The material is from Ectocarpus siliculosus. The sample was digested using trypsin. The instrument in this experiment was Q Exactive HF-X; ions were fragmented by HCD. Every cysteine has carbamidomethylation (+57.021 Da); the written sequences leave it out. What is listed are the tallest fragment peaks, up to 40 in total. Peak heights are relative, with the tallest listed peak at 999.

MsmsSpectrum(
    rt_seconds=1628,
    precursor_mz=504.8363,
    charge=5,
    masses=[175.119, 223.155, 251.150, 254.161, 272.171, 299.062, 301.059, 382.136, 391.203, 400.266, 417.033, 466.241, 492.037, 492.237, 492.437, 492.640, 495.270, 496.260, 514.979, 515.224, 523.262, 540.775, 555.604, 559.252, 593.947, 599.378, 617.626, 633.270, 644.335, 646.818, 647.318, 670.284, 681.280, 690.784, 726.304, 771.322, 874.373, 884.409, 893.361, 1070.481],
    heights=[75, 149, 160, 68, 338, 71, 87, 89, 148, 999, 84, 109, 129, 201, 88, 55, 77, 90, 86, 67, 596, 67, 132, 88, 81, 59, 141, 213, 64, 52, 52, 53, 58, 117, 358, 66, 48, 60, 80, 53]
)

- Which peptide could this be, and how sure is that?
  1) HIGTGGM(ox)ADTRDPDALDHEDPRK, high, 99%

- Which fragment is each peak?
    223.16 a2
  251.15 b2
  254.16 int(PR)
  382.14 int(DHE)
  391.20 y6^2+
  400.27 y3
  466.24 b5
  492.04 p-CH4SO^5+
  492.24 p-CH4SO^5+ iso1
  492.44 p-CH4SO^5+ iso2
  492.64 p-CH4SO^5+ iso3
  495.27 a6
  523.26 b6
  540.78 y9^2+
  555.60 y14^3+
  593.95 y15^3+
  617.63 y16^3+
  644.34 y5
  646.82 y11^2+
  647.32 y11^2+ iso1

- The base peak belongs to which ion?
  The ion y3 gives the peak at m/z 400.266; it corresponds to the last 3 residues (PRK), charge 1+.